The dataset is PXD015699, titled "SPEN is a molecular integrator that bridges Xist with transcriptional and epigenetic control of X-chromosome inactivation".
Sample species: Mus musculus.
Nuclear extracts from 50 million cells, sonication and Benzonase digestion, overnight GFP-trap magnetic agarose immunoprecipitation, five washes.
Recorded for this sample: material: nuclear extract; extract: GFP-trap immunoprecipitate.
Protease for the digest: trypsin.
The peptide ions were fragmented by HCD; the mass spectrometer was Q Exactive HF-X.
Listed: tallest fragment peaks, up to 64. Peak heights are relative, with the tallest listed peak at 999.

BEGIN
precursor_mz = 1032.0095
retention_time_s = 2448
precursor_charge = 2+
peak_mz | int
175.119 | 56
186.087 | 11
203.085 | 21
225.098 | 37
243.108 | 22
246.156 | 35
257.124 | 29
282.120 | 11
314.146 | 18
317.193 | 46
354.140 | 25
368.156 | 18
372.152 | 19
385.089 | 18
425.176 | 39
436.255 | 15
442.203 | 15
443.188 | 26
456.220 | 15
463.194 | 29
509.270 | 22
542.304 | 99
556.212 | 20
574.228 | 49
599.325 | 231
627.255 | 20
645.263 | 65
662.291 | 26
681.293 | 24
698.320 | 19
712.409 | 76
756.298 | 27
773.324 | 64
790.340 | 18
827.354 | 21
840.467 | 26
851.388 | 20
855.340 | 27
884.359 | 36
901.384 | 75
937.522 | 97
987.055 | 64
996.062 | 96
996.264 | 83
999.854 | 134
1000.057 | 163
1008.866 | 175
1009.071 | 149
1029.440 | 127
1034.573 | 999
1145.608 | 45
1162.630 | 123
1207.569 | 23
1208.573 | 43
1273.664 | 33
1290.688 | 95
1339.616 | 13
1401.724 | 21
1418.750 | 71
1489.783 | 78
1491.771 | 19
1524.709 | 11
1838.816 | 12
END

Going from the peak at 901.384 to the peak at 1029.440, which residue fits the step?
A residue mass of 128.059, that of glutamine (Q), matches the observed gap of 128.056.

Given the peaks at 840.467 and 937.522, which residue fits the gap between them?
With a residue mass of 97.053, proline (P) matches the gap of 97.055.

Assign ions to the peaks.
y1 (175.119), internal-GQ (186.087), b2 (203.085), internal-GGQ (243.108), y2 (246.156), internal-QQ (257.124), internal-GGQA (314.146), y3 (317.193), internal-EGGQ (372.152), internal-PPQL (436.255), internal-QAQQ (456.220), y6 (542.304), b6-H2O (556.212), b6 (574.228), y7 (599.325), b7-H2O (627.255), b7 (645.263), y8 (712.409), b8-NH3 (756.298), b8 (773.324), y9 (840.467), b9-NH3 (884.359), b9 (901.384), y10 (937.522), b10 (1029.440), y11 (1034.573), y12-NH3 (1145.608), y12 (1162.630), y13-NH3 (1273.664), y13 (1290.688), y14-NH3 (1401.724), y14 (1418.750), y15 (1489.783)

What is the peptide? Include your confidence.
MAEGGQAQQQPPQLGPGAAAR
Confidence: 0.99

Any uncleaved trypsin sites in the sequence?
Zero.